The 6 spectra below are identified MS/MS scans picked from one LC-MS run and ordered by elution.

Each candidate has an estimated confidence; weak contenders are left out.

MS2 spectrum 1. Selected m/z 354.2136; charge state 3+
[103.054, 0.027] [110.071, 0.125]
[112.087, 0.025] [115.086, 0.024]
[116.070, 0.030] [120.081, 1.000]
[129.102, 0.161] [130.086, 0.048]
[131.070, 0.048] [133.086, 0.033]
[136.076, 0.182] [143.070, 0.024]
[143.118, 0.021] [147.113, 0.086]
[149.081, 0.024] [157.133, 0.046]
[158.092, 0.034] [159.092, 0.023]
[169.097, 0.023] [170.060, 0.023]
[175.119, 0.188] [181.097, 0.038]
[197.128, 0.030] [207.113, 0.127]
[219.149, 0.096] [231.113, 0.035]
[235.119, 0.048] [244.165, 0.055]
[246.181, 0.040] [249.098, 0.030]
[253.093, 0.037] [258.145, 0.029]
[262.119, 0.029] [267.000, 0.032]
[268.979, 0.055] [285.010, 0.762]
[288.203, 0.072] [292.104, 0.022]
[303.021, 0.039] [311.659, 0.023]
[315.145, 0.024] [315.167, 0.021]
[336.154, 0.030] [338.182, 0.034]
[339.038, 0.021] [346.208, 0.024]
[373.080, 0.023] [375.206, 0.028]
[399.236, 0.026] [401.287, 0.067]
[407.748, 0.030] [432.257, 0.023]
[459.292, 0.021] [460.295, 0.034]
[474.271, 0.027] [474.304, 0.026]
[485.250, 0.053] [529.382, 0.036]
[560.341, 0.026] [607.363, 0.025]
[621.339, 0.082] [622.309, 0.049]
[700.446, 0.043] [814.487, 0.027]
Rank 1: FVNGNKILR
Certainty: near certain
Mods: none; Mass error: +0.1 ppm; Share of listed intensity explained: 36%; Bond coverage: 6 of 8; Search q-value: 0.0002; From protein: Small ribosomal subunit protein uS15 (RpS13, Q03334); Species: Drosophila melanogaster
Interpreted peaks: 175.119 -> y1; 288.203 -> y2; 401.287 -> y3; 529.382 -> y4; 700.446 -> y6; 814.487 -> y7; 407.748 -> y7²⁺; 158.092 -> y1-NH3; 399.236 -> y7-NH3²⁺; 219.149 -> a2; 112.087 -> immonium R-NH3; 120.081 -> immonium F

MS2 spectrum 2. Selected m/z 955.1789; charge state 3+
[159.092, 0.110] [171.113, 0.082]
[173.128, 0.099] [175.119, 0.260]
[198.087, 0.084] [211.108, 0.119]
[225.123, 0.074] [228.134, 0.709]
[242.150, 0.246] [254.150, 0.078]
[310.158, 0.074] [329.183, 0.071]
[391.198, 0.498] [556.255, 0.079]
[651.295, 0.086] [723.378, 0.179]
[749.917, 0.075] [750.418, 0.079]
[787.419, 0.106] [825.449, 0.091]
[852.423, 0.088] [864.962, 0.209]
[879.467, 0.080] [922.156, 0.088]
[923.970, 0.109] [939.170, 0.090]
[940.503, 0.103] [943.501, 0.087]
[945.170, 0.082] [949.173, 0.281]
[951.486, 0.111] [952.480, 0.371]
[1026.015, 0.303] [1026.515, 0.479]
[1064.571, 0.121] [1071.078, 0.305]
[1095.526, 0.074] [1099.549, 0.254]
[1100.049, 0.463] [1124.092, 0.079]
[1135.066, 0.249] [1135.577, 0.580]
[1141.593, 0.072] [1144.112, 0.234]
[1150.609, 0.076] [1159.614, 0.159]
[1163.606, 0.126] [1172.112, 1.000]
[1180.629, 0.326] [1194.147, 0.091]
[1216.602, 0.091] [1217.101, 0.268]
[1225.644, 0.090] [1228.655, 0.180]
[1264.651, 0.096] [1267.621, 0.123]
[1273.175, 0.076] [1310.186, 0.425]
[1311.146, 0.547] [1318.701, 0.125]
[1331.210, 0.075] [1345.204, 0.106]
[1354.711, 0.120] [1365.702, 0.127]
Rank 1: VQYLPSWQRALRTEAIVEFVASGSR
Certainty: near certain
Mods: none; Mass error: +0.3 ppm; Share of listed intensity explained: 48%; Bond coverage: 14 of 24; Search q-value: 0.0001; From protein: Staphylococcal nuclease domain-containing protein 1 (Tudor-SN, Q9W0S7); Species: Drosophila melanogaster
Interpreted peaks: 175.119 -> y1; 723.378 -> y7; 852.423 -> y8; 951.486 -> y9; 1064.571 -> y10; 1264.651 -> y12; 1365.702 -> y13; 1180.629 -> y21²⁺; 1318.701 -> y23²⁺; 879.467 -> y23³⁺; 922.156 -> y24³⁺; 228.134 -> b2; 391.198 -> b3; 749.917 -> b12²⁺; 864.962 -> b14²⁺; 1071.078 -> b18²⁺; 1194.147 -> b20²⁺; 1273.175 -> b22²⁺; 1345.204 -> b24²⁺; 1172.112 -> y21-NH3²⁺; 1228.655 -> y22-NH3²⁺; 1310.186 -> y23-NH3²⁺; 211.108 -> b2-NH3; 949.173 -> precursor-H2O³⁺; 171.113 -> int. VA; 159.092 -> immonium W; 750.418 -> b12²⁺ isotope

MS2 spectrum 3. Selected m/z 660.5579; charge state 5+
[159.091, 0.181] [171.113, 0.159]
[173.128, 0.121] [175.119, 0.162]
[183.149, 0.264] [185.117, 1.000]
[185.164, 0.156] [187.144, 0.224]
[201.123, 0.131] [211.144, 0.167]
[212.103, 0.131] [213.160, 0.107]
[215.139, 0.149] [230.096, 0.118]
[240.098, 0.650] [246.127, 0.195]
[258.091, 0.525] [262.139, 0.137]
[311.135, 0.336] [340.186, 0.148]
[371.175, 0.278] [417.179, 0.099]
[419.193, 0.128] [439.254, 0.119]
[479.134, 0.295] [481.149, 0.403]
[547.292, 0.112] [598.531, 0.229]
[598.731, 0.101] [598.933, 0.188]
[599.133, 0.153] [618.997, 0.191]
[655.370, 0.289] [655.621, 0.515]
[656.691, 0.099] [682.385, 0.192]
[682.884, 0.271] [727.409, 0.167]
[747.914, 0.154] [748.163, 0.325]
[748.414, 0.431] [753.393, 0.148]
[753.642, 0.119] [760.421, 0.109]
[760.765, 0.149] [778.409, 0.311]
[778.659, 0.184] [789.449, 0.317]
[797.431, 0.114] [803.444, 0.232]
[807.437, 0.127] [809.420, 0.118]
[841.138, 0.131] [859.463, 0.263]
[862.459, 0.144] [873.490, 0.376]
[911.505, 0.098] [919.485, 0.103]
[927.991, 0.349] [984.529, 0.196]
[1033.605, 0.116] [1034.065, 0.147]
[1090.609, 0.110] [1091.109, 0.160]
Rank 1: [Gln->pyro-Glu]-QQAPC[Carbamidomethyl]IPLEVLVLHGVSQERIIRSKSDDK
Certainty: very likely
Mods: cyclisation to pyroglutamate on the N-terminus and carbamidomethylation on C5; Mass error: +0.8 ppm; Share of listed intensity explained: 36%; Bond coverage: 11 of 28; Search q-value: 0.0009; From protein: NADH dehydrogenase (ubiquinone) complex I, assembly factor 6 homolog (sicily, Q9VYS5); Species: Drosophila melanogaster
Interpreted peaks: 262.139 -> y2; 859.463 -> y15²⁺; 927.991 -> y16²⁺; 618.997 -> y16³⁺; 984.529 -> y17²⁺; 656.691 -> y17³⁺; 1034.065 -> y18²⁺; 1090.609 -> y19²⁺; 727.409 -> y19³⁺; 803.444 -> y21³⁺; 841.138 -> y22³⁺; 873.490 -> y23³⁺; 598.531 -> y26⁵⁺; 240.098 -> b2; 311.135 -> b3; 919.485 -> y16-NH3²⁺; 212.103 -> a2; 340.186 -> int. PLE; 371.175 -> int. PC[Carbamidomethyl]I; 439.254 -> int. PLEV; 598.731 -> y26⁵⁺ isotope; 598.933 -> y26⁵⁺ 2nd isotope; 599.133 -> y26⁵⁺ 3rd isotope; 1091.109 -> y19²⁺ isotope

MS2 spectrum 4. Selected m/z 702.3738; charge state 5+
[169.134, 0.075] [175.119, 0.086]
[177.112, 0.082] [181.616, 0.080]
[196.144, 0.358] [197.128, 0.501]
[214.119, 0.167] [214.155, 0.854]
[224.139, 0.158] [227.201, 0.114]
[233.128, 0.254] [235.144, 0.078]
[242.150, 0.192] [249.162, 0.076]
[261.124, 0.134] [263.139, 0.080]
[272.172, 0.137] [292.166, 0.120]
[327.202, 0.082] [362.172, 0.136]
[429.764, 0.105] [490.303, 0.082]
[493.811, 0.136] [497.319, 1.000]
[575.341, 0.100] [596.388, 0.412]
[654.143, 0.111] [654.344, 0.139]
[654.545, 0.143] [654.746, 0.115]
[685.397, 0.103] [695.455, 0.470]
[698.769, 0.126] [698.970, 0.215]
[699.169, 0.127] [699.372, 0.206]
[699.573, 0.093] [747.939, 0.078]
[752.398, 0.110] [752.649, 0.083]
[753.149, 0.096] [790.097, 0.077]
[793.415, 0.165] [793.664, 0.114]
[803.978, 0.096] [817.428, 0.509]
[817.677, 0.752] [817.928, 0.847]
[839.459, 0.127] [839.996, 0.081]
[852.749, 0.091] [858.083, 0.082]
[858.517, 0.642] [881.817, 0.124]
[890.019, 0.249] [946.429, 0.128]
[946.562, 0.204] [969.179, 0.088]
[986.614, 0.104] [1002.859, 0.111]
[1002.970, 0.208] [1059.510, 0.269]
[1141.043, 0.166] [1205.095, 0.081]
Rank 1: QIPYTMMKFAC[Carbamidomethyl]FERTVELLYKYVVPKPR
Certainty: very likely
Mods: carbamidomethylation on C11; Mass error: +1.3 ppm; Share of listed intensity explained: 48%; Bond coverage: 13 of 27; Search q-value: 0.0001; From protein: Phosphate carrier protein, mitochondrial (Mpcp2, Q9XZE4); Species: Drosophila melanogaster
Interpreted peaks: 175.119 -> y1; 272.172 -> y2; 497.319 -> y4; 249.162 -> y4²⁺; 596.388 -> y5; 695.455 -> y6; 858.517 -> y7; 429.764 -> y7²⁺; 986.614 -> y8; 493.811 -> y8²⁺; 575.341 -> y9²⁺; 790.097 -> y19³⁺; 881.817 -> y21³⁺; 969.179 -> y23³⁺; 1002.859 -> y24³⁺; 654.143 -> y26⁵⁺; 242.150 -> b2; 224.139 -> b2-H2O; 214.155 -> a2; 698.769 -> precursor-H2O⁵⁺; 698.970 -> precursor-NH3⁵⁺; 362.172 -> int. PYT; 490.303 -> int. KYVV; 654.344 -> y26⁵⁺ isotope; 654.545 -> y26⁵⁺ 2nd isotope; 654.746 -> y26⁵⁺ 3rd isotope; 699.169 -> precursor-NH3⁵⁺ isotope; 699.372 -> precursor-NH3⁵⁺ 2nd isotope; 699.573 -> precursor-NH3⁵⁺ 3rd isotope

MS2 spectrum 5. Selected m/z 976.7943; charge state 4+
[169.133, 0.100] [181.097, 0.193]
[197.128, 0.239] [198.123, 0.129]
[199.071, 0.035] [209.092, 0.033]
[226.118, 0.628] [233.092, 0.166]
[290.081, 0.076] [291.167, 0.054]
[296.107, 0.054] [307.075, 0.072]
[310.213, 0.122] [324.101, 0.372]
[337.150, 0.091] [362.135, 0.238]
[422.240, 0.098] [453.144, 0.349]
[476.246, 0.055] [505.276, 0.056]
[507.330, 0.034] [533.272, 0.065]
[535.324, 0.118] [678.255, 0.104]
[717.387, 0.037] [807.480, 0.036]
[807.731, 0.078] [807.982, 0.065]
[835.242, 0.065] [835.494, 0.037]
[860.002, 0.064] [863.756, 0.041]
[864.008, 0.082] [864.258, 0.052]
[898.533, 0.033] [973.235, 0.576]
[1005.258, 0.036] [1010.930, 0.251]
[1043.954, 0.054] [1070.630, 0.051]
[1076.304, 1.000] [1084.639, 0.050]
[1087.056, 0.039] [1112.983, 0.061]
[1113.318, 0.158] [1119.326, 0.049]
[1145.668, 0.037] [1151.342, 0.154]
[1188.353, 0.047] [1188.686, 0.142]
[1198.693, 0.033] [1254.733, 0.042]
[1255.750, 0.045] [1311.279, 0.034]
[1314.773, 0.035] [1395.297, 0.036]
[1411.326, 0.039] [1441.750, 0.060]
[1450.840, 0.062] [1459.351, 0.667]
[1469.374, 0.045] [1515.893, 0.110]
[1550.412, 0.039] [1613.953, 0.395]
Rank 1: YC[Carbamidomethyl]EPQPVLPQALLVENRILASSIQRVVIQLGQSGK
Certainty: very likely
Mods: carbamidomethylation on C2; Mass error: +2.0 ppm; Share of listed intensity explained: 72%; Bond coverage: 11 of 34; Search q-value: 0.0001; From protein: Nucleolar protein 6 (Mat89Ba, Q8IH00); Species: Drosophila melanogaster
Interpreted peaks: 291.167 -> y3; 476.246 -> y5; 717.387 -> y7; 1254.733 -> y23²⁺; 1311.279 -> y24²⁺; 1459.351 -> y27²⁺; 973.235 -> y27³⁺; 1515.893 -> y28²⁺; 1010.930 -> y28³⁺; 1043.954 -> y29³⁺; 1613.953 -> y30²⁺; 1076.304 -> y30³⁺; 1151.342 -> y32³⁺; 863.756 -> y32⁴⁺; 324.101 -> b2; 453.144 -> b3; 678.255 -> b5; 1450.840 -> y27-NH3²⁺; 296.107 -> a2; 169.133 -> int. PV-CO; 197.128 -> int. PV; 198.123 -> int. PQ-CO; 226.118 -> int. PQ; 290.081 -> int. C[Carbamidomethyl]E; 310.213 -> int. PVL; 422.240 -> int. PQPV; 535.324 -> int. PQPVL; 864.008 -> y32⁴⁺ isotope; 864.258 -> y32⁴⁺ 2nd isotope

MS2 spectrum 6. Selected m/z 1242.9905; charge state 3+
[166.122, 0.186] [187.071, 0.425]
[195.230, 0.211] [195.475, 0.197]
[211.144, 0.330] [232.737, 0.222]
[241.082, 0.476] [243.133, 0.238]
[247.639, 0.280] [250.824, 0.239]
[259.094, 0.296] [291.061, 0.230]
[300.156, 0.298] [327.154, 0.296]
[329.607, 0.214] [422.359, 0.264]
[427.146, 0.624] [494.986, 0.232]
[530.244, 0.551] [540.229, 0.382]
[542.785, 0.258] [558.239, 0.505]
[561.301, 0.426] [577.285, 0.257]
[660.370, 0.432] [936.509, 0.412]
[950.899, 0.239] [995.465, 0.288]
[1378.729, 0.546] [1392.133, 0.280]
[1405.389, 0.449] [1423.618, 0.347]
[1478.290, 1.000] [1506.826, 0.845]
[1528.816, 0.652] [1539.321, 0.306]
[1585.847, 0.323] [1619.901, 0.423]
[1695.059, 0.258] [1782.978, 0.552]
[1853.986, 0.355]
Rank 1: EEEGLITPILQTAETTFAYIKTNNLYIVSTTPR
Certainty: very likely
Mods: none; Mass error: +2.5 ppm; Share of listed intensity explained: 62%; Bond coverage: 12 of 32; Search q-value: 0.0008; From protein: Adaptor protein complex 1, mu subunit (AP-1mu, O62531); Species: Drosophila melanogaster
Interpreted peaks: 561.301 -> y5; 660.370 -> y6; 936.509 -> y8; 1378.729 -> y12; 1506.826 -> y13; 1619.901 -> y14; 1782.978 -> y15; 1853.986 -> y16; 1478.290 -> y26²⁺; 1528.816 -> y27²⁺; 259.094 -> b2; 558.239 -> b5; 241.082 -> b2-H2O; 427.146 -> b4-H2O; 540.229 -> b5-H2O; 530.244 -> a5; 187.071 -> int. EG; 211.144 -> int. PI; 300.156 -> int. EGL

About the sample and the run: The sample originates from Drosophila melanogaster. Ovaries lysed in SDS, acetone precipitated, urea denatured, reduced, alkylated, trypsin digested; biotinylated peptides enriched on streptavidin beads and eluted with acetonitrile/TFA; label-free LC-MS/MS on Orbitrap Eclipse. The sample: material: ovary; genotype: transgenic Zucchini-TurboID; treatment: bait: Zucchini-TurboID; extract: streptavidin-enriched biotinylated peptides. Digested with trypsin. Spectra were recorded on Orbitrap Eclipse using HCD fragmentation.